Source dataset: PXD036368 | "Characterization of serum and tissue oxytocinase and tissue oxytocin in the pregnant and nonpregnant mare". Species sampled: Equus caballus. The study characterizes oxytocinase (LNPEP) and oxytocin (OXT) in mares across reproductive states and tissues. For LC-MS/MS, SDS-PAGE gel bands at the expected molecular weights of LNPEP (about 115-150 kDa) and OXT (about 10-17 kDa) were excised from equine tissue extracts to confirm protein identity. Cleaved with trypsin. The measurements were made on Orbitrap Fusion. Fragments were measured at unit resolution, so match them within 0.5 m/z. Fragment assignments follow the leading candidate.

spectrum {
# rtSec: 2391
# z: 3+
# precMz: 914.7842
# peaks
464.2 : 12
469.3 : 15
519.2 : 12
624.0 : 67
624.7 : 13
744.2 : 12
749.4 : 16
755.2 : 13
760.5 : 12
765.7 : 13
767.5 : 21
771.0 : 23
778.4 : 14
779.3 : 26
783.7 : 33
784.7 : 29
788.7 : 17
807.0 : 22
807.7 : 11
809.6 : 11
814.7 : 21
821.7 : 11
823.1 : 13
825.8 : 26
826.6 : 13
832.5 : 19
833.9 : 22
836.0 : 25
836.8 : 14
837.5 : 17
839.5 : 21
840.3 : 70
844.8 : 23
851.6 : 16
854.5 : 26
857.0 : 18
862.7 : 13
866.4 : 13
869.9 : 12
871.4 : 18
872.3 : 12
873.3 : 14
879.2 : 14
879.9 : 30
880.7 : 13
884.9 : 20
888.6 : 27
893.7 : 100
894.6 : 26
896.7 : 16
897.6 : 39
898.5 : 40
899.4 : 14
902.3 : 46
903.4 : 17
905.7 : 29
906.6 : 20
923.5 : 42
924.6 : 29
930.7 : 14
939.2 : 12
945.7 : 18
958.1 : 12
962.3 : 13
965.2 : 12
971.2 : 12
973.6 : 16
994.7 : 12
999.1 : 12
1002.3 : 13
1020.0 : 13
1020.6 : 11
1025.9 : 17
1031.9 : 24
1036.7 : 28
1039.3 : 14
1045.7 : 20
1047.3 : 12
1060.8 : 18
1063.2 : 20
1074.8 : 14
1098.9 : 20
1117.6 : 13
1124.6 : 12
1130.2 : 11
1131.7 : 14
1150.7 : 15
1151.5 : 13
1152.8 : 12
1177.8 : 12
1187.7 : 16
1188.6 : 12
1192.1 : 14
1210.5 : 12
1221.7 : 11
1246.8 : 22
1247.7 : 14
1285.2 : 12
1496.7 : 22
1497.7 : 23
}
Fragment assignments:
| m/z | ion |
|---|---|
| 624.0 | y11++ |
| 767.5 | y6 |
| 778.4 | y14++ |
| 807.0 | y15++ |
| 854.5 | b7 |
| 866.4 | y7 |
| 923.5 | y8 |
| 924.6 | y8 isotope |
| 939.2 | b17++ |
| 994.7 | y18++ |
| 1036.7 | y9 |
| 1039.3 | b19++ |
| 1063.2 | y19++ |
| 1098.9 | y20++ |
| 1131.7 | y10-H2O |
| 1246.8 | y11 |
| 1247.7 | y11 isotope |
| 1496.7 | b13 |
| 1497.7 | b13 isotope |
Proposed sequence: SSWWAHVEM(ox)GPPDPILGVTEAYKR - high
Molecular formula: C125H184N32O36S
Explained intensity: 22%
Bonds covered: 12 of 23
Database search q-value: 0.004
Species: Equus caballus
Measured neutral mass: 2741.331 Da
Residues the ladder does not order: S1-W4, E8-M9, P11-D13, P14-I15, E20-R24